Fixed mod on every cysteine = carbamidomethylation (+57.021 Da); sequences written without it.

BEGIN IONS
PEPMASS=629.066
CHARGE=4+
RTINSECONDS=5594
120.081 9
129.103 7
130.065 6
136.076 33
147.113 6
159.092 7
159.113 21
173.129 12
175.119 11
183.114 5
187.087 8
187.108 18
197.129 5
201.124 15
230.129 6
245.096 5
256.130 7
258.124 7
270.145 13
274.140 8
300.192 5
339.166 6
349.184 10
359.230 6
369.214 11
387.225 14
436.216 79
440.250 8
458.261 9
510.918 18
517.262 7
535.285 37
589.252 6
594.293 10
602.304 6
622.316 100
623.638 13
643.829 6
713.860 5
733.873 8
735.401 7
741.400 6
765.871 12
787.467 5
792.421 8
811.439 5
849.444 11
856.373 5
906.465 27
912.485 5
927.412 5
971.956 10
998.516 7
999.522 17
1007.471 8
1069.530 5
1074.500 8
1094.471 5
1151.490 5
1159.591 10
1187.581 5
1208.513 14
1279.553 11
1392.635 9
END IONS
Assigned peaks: 175.119 -> y1+ +R; 349.184 -> y3+ +SS; 436.216 -> y4+ +S; 535.285 -> y5+ +V; 622.316 -> y6+ +S; 735.401 -> y7+ +L; 792.421 -> y8+ +G; 849.444 -> y9+ +G; 906.465 -> y10+ +G; 1069.530 -> y11+ +Y; 971.956 -> y20++; 1007.471 -> y21++ +A; 201.124 -> b2+ +IS; 387.225 -> b4+ +SV; 1159.591 -> b12+; 183.114 -> b2-H2O+; 270.145 -> b3-H2O+; 369.214 -> b4-H2O+; 713.860 -> b15-H2O++; 173.129 -> a2+; 359.230 -> a4+; 159.113 -> int SV-CO; 187.108 -> int SV; 256.130 -> int APS; 274.140 -> int SSV; 300.192 -> int SVL; 136.076 -> imm Y
Match: ISSVLAGGSCRAPSTYGGGLSVSSSR (0.99)
Molecular formula: C103H173N33O38S
Theoretical neutral mass: 2512.2340 Da
Share of listed intensity explained: 63%
Bonds covered: 15 of 25
Protein: Keratin, type I cytoskeletal 14 (KRT14, P02533)
Measured neutral mass: 2512.235 Da
Residues whose order the peaks leave open: I1-S2, S3-V4, G7-A12, P13-T15

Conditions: The sample under study is from Homo sapiens. Conditions of this sample: material: stimulated saliva; extract: LysC and trypsin digest; method: nano-LC C18 reversed phase, Q Exactive HF, top12 DDA HCD. Protease used: trypsin. Ion dissociation was performed by HCD.